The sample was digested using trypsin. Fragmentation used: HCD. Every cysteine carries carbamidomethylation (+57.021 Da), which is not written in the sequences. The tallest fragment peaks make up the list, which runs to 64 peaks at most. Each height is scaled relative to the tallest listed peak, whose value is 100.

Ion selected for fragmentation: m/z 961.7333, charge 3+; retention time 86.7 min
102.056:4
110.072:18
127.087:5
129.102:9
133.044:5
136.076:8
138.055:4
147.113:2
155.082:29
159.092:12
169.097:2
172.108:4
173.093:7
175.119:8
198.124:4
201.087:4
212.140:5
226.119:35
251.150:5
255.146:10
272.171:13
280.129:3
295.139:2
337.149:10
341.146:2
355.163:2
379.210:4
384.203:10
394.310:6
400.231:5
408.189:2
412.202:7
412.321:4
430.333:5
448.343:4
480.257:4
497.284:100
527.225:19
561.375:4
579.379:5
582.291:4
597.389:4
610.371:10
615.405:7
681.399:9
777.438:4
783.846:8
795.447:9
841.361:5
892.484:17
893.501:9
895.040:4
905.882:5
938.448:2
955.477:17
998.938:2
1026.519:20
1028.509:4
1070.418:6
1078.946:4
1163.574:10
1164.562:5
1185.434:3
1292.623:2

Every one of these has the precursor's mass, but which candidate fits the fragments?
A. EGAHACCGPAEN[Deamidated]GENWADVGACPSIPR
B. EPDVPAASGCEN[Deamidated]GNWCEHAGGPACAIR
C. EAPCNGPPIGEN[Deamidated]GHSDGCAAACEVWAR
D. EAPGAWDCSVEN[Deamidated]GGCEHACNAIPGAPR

The answer is D, EAPGAWDCSVEN[Deamidated]GGCEHACNAIPGAPR. Matched fragment ions of the b and y series: 2 for A, 2 for B, 2 for C and 20 for D.

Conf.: very high
Peak labels: 102.056 is a1, 110.072 is imm H, 127.087 is internal PG-CO, 133.044 is imm C(cam), 155.082 is internal PG, 159.092 is imm W, 169.097 is internal AP, 172.108 is y3^2+, 173.093 is a2, 175.119 is y1, 201.087 is b2, 226.119 is internal APG, 255.146 is y2-NH3, 272.171 is y2, 280.129 is b3-H2O, 337.149 is b4-H2O, 355.163 is b4, 400.231 is y4, 408.189 is b5-H2O, 412.202 is internal PGAW, 480.257 is y5-NH3, 497.284 is y5, 527.225 is internal PGAWD, 582.291 is y11^2+, 610.371 is y6, 681.399 is y7, 783.846 is y15^2+, 795.447 is y8, 841.361 is y16^2+, 895.040 is y25^3+, 905.882 is y17^2+, 938.448 is y9-NH3, 955.477 is y9, 998.938 is y19^2+, 1026.519 is y10, 1078.946 is y20^2+, 1163.574 is y11, 1185.434 is b22-NH3^2+, 1292.623 is y12